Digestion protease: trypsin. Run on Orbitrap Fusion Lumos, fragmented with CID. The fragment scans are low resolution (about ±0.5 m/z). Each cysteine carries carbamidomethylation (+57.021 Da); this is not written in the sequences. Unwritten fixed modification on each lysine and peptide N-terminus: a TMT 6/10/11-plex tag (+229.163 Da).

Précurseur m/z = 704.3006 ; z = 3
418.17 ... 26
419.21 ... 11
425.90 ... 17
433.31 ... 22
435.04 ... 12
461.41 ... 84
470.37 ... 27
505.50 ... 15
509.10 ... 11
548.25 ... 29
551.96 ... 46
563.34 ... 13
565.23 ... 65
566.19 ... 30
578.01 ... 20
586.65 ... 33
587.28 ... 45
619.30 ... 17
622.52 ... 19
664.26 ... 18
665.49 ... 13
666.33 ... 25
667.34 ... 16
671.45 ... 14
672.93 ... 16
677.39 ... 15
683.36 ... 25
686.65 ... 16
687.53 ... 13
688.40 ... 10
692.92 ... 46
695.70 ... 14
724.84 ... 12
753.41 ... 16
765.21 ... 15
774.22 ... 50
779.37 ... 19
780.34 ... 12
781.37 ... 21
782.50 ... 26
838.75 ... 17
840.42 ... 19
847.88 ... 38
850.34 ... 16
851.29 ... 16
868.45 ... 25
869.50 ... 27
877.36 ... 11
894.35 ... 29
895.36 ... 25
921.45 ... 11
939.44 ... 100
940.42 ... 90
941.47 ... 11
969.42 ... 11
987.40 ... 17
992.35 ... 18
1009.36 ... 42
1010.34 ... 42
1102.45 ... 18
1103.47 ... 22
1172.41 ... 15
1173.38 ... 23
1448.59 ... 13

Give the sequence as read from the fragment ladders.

The 3+ precursor ion, m/z 704.3006, has neutral mass 2109.880 Da.

The y series goes from the C-terminus, and its starting value is water plus a proton (19.018):
y? 418.17: +399.15 = an unassigned stretch
y? 565.23: +147.06 = perhaps F, or M(+15.99)
y? 664.26: +99.03 = V
y? 779.37: +115.11 = D
y? 894.35: +114.98 = D
y? 1009.36: +115.01 = D
y? 1172.41: +163.05 = Y
Gap between the last y ion and the whole peptide (MH+): 938.48 = an unassigned stretch

Starting from a proton (1.007), the b series reads from the N-terminus:
b? 666.33: +665.32 = an unassigned stretch
b? 781.37: +115.04 = D
b? 868.45: +87.08 = S
b? 939.44: +70.99 = A
b? 1102.45: +163.01 = Y

Together the steps give [665.32 Da]DSAYDDDV[147.06 Da][399.15 Da], with each open stretch written as its mass.

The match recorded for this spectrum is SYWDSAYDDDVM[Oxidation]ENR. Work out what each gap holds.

The gap of 665.32 is [TMT6plex]-SYW, calculated 665.338.
The gap of 147.06 is M[Oxidation], calculated 147.035.
The gap of 399.15 is ENR, calculated 399.187.
Total: 2109.879 Da calculated, 2109.880 Da from the precursor.

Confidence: 99%
Assignments: 418.17 -> y3; 565.23 -> y4; 664.26 -> y5; 779.37 -> y6; 894.35 -> y7; 1009.36 -> y8; 505.50 -> y8 2+; 1172.41 -> y9; 586.65 -> y9 2+; 622.52 -> y10 2+; 666.33 -> b3; 781.37 -> b4; 868.45 -> b5; 939.44 -> b6; 1102.45 -> b7; 551.96 -> b7 2+; 774.22 -> b11 2+; 548.25 -> y4-NH3; 877.36 -> y7-NH3; 992.35 -> y8-NH3; 850.34 -> b5-H2O; 921.45 -> b6-H2O; 753.41 -> a4; 840.42 -> a5; 566.19 -> y4 M+1